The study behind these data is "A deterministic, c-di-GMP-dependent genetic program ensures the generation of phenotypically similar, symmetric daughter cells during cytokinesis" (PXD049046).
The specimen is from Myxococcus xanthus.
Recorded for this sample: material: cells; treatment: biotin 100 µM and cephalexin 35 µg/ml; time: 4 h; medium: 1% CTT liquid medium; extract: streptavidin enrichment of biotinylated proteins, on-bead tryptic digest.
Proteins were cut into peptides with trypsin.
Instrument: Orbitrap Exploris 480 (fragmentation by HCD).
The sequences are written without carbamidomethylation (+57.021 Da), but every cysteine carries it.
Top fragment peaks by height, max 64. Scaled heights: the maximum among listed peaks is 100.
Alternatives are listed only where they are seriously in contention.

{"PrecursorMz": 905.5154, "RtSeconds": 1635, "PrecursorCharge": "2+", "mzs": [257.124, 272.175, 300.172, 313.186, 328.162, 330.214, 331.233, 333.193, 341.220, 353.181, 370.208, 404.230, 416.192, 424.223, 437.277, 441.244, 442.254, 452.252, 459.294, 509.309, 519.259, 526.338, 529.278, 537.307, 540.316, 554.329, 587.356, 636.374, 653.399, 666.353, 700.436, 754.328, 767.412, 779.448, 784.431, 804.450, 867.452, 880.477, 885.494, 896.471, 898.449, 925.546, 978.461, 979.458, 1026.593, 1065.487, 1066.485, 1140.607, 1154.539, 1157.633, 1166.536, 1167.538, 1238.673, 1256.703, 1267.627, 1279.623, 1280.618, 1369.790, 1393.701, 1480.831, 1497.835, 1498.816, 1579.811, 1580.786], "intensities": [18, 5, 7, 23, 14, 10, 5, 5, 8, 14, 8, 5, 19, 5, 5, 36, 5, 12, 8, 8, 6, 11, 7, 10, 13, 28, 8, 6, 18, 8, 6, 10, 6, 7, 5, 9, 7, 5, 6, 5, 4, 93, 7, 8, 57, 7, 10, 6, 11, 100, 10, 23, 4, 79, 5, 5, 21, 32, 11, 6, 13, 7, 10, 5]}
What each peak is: 257.124 = internal QQ, 313.186 = b3, 328.162 = internal AQQ, 331.233 = y3, 341.220 = internal QLV, 370.208 = internal QQL, 424.223 = b4-17, 441.244 = b4, 459.294 = y4, 526.338 = a5, 537.307 = b5-17, 554.329 = b5, 587.356 = y5, 636.374 = b6-17, 653.399 = b6, 666.353 = internal PQLQQA, 700.436 = y6, 767.412 = b7-17, 784.431 = b7, 804.450 = y14-18^2, 885.494 = b8, 925.546 = y8, 1026.593 = y9, 1140.607 = y10-17, 1157.633 = y10, 1256.703 = y11, 1369.790 = y12, 1480.831 = y13-17, 1497.835 = y13
Best candidate: LAQQLVMTPQLQQAIK
Match probability: 99%
Modified residues: none
Mass error: -1.1 ppm
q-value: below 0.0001
Order not fixed by the main ion series: L1-Q3, P9-Q10, A14-K16